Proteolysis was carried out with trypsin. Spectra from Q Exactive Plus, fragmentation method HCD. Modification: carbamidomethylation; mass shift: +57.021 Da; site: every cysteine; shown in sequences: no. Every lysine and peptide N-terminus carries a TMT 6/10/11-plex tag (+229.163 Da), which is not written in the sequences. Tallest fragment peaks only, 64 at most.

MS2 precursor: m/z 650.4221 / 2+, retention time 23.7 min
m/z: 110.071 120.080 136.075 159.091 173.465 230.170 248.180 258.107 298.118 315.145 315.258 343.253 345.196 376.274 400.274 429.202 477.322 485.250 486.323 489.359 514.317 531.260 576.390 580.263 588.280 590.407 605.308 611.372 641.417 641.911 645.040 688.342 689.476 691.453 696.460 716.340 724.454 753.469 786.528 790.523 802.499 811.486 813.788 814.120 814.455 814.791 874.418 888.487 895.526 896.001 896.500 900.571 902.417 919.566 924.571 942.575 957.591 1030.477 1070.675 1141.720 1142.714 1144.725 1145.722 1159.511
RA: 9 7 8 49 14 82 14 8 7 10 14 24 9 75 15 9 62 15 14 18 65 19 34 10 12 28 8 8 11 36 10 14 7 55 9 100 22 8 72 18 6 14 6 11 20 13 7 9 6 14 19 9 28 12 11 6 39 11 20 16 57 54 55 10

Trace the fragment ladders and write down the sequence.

A precursor at m/z 650.4221 with charge 2+ means a neutral mass of 1298.830 Da.

Start at 19.018 (water plus a proton) and follow the y series from the C-terminus:
y1 376.274: +357.256 = K(+229.16)
y2 489.359: +113.085 = L/I
y3 576.390: +87.031 = S
y4 689.476: +113.086 = L/I
y5 786.528: +97.052 = P
y6 900.571: +114.043 = N
y7 957.591: +57.020 = G
Interval from the last y ion to the full peptide (MH+): 342.25 = L/I with the terminal +229.16

Reading the b ions from the N-terminus, with a proton (1.007) as the start:
b1 343.253: +342.246 = L/I with the terminal +229.16
b2 400.274: +57.021 = G
b3 514.317: +114.043 = N
b4 611.372: +97.055 = P
b5 724.454: +113.082 = L/I
b6 811.486: +87.032 = S
b7 924.571: +113.085 = L/I
Remaining mass between the last b ion and MH+ - H2O: 357.26 = K(+229.16)

The match is the peptide LGNPISLK. Its calculated mass is 1298.833 Da. These steps cannot tell L from I.

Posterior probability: 99%
Explained peaks: 376.274 is y1+; 489.359 is y2+; 576.390 is y3+; 689.476 is y4+; 786.528 is y5+; 900.571 is y6+; 957.591 is y7+; 343.253 is b1+; 400.274 is b2+; 514.317 is b3+; 611.372 is b4+; 724.454 is b5+; 811.486 is b6+; 924.571 is b7+; 315.258 is a1+; 486.323 is a3+; 696.460 is a5+; 641.417 is precursor-H2O++; 641.911 is precursor-NH3++; 230.170 is intact tag